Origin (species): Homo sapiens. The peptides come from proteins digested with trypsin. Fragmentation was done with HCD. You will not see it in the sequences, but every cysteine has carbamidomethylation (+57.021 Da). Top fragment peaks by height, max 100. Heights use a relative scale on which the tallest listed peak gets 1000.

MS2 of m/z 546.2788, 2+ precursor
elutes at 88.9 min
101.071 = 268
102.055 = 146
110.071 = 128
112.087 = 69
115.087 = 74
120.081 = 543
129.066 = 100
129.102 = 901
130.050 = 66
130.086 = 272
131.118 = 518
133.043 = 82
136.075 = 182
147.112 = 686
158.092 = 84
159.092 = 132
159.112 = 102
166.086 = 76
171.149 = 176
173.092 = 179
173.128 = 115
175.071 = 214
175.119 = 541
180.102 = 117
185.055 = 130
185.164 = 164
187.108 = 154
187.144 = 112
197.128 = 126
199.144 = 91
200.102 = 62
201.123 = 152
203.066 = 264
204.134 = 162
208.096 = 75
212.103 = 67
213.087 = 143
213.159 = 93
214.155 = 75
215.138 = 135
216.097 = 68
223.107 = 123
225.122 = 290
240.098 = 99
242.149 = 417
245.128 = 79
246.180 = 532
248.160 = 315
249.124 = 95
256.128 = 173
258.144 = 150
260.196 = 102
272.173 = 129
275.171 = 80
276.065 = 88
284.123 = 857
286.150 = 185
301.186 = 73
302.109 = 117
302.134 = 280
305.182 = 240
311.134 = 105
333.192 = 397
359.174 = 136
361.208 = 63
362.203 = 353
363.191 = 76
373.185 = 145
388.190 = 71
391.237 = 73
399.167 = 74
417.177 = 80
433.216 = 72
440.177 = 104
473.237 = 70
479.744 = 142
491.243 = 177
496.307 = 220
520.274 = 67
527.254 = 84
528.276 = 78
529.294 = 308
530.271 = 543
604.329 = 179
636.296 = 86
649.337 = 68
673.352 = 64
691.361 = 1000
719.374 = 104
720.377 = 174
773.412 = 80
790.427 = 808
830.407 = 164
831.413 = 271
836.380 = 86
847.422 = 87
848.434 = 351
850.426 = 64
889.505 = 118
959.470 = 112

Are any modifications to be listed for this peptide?
Modifications to report: none.

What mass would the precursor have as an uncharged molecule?
Neutral mass: 1090.543 Da; formula: (m/z − 1.00728) × 2.

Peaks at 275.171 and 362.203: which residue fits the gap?
For a gap of 87.032, the match is serine (S), with residue mass 87.032.

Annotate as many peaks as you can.
147.112  y1
275.171  y2
362.203  y3
491.243  y4
604.329  y5
691.361  y6
790.427  y7
889.505  y8
203.066  b2
302.134  b3
129.102  y1-H2O
130.086  y1-NH3
258.144  y2-NH3
473.237  y4-H2O
673.352  y6-H2O
185.055  b2-H2O
284.123  b3-H2O
175.071  a2
101.071  imm Q
102.055  imm E

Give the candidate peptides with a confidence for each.
DSVVSLESQK (prob. 0.99)

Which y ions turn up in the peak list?
y1, y2, y3, y4, y5, y6, y7 and y8.